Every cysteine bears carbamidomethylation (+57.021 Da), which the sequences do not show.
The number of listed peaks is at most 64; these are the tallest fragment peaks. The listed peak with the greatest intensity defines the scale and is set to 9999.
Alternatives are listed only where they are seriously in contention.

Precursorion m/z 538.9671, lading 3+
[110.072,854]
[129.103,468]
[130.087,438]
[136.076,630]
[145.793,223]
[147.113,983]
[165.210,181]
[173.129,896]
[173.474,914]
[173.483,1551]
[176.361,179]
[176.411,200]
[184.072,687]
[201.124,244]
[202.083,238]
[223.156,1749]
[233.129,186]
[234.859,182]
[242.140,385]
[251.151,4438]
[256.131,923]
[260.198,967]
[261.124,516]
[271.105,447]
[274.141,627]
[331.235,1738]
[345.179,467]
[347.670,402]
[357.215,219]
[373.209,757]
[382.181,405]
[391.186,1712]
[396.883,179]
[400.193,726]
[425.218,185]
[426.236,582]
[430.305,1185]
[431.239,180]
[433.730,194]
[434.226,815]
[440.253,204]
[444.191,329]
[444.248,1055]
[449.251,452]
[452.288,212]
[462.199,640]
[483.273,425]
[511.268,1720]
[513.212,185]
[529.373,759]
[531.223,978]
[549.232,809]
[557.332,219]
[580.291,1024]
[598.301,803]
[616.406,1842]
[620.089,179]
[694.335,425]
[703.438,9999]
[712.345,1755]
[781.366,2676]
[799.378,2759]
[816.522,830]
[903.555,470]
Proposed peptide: HLPYSNSISSVVALK
Match probability: 99%
Alternative assignments: none
Modified residues: none; Formula: C73H119N19O22; Share of listed intensity explained: 81%; Bonds covered: 12 of 14; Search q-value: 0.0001; Protein's organism: Nitratidesulfovibrio vulgaris; Measured neutral mass: 1613.879 Da; Order taken from the database: H1-L2, P3-Y4
Fragment assignments:
* 703.438 = y7
* 251.151 = b2
* 799.378 = b7
* 781.366 = b7-H2O
* 616.406 = y6
* 712.345 = b6
* 223.156 = a2
* 331.235 = y3
* 511.268 = b4
* 391.186 = b7-H2O++
* 430.305 = y4
* 580.291 = b5-H2O
* 147.113 = y1
* 260.198 = y2
* 256.131 = int(SSV-H2O)
* 173.129 = int(SI-CO)
* 110.072 = imm. H
* 816.522 = y8
* 549.232 = int(PYSNS)
* 598.301 = b5
* 529.373 = y5
* 373.209 = int(SSVV)
* 400.193 = b7++
* 184.072 = int(SN-H2O)
* 462.199 = int(PYSN)
* 136.076 = imm. Y
* 274.141 = int(SSV)
* 261.124 = int(PY)
* 903.555 = y9
* 129.103 = y1-H2O
* 130.087 = y1-NH3
* 694.335 = b6-H2O
* 483.273 = a4
* 347.670 = b6-H2O++
* 201.124 = int(SI)
* 202.083 = int(SN)
* 357.215 = int(SVVA)
* 233.129 = int(PY-CO)

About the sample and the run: The sample is from Nitratidesulfovibrio vulgaris str. Hildenborough. The sample: strain: Hildenborough DSM 644; material: whole cell pellet; treatment: no sulfamethoxazole; dose: 0 µM; medium: hydrogen, acetate, sulfate; time: day 31, late stationary phase; extract: tryptic digest of crude extract. Proteolysis: trypsin. MS/MS on Orbitrap Fusion, fragmentation by HCD.